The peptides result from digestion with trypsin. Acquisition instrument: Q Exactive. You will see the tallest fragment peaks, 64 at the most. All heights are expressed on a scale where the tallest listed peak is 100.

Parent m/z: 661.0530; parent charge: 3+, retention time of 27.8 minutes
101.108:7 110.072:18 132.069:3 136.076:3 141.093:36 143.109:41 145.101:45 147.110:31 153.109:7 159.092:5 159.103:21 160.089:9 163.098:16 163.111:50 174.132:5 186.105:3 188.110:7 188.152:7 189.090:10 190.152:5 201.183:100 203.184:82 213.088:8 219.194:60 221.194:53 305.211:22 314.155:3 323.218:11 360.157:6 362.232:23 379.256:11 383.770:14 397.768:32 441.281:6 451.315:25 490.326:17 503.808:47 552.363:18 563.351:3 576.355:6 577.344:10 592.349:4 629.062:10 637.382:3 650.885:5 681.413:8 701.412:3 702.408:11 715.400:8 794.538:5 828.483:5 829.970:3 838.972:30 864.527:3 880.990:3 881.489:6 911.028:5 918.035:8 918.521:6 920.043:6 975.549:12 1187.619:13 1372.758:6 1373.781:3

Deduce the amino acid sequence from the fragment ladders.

The precursor appears at m/z 661.0530 with charge 3+; its neutral mass is 1980.137 Da.

The y ions, taken from the C-terminus, build up from water plus a proton (19.018):
y1 451.315: +432.297 = K(+304.21)
y2 552.363: +101.048 = T
y3 681.413: +129.050 = E
y4 828.483: +147.070 = F
y5 975.549: +147.066 = F
y7 1187.619: +212.070 = a gap, perhaps D + P
MH+ - last y ion: 793.53 = a gap, perhaps G + K(+304.21), after taking off the terminal +304.21

b series from the N-terminal end, starting value H+ (1.007):
b1 362.232: +361.225 = G with the terminal +304.21
b2 794.538: +432.306 = K(+304.21)

The steps fix [+304.2054]-GK[+304.2054](212.070 Da)FFETK[+304.2054], where a mass stands for residues that they leave open.

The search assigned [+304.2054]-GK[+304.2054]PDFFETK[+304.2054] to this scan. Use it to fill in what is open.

The gap of 212.070 is PD, calculated 212.080.
Total: 1980.145 Da calculated, 1980.137 Da from the precursor.

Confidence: 99%
Peaks accounted for: [(451.315, "y1"), (552.363, "y2"), (681.413, "y3"), (828.483, "y4"), (975.549, "y5"), (1187.619, "y7"), (362.232, "b1"), (794.538, "b2"), (397.768, "b2++"), (503.808, "b4++"), (577.344, "b5++"), (650.885, "b6++"), (715.400, "b7++"), (360.157, "int. PDF"), (305.211, "whole tag")]